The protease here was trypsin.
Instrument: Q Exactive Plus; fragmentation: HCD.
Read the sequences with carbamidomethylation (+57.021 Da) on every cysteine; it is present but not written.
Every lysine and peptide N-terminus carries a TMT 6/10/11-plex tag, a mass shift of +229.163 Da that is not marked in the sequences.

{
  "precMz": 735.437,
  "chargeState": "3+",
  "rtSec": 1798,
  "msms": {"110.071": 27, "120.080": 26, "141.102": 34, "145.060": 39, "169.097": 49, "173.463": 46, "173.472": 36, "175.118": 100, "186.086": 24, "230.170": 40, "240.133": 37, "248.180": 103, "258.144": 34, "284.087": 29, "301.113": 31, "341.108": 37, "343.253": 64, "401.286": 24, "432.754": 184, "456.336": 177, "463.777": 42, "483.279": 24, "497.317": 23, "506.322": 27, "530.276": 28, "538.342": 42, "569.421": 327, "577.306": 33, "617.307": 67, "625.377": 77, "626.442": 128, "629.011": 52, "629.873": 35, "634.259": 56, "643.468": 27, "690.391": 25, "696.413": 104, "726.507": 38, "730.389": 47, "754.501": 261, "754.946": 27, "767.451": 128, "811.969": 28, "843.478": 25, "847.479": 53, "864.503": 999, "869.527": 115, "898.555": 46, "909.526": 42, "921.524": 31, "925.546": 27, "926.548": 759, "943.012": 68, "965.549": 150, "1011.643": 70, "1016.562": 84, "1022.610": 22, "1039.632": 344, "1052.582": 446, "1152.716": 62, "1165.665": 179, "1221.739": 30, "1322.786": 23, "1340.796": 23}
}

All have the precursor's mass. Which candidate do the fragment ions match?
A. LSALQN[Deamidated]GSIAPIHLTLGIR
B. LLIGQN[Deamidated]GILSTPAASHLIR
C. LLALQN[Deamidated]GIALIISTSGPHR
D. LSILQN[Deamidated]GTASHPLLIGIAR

Answer: B, LLIGQN[Deamidated]GILSTPAASHLIR. The number of matched b and y ions is 2 for A, 22 for B, 3 for C and 2 for D.

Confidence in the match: very strong
Fragment matches:
- imm(H), 110.07
- PA-CO internal, 141.10
- PA internal, 169.10
- y1, 175.12
- GQ internal, 186.09
- tag ion, 230.17
- PAA internal, 240.13
- GQN[Deamidated] internal, 301.11
- b1, 343.25
- y3, 401.29
- y8²⁺, 432.75
- b2, 456.34
- y9²⁺, 483.28
- y4, 538.34
- b3, 569.42
- PAASHL internal, 577.31
- y5, 625.38
- b4, 626.44
- y6, 696.41
- a5, 726.51
- b5, 754.50
- y7, 767.45
- y8-NH3, 847.48
- y8, 864.50
- b6, 869.53
- a7, 898.56
- b7-NH3, 909.53
- b7, 926.55
- y9, 965.55
- a8, 1011.64
- b8-NH3, 1022.61
- b8, 1039.63
- y10, 1052.58
- b9, 1152.72
- y11, 1165.67
- b10-H2O, 1221.74
- b11-H2O, 1322.79
- b11, 1340.80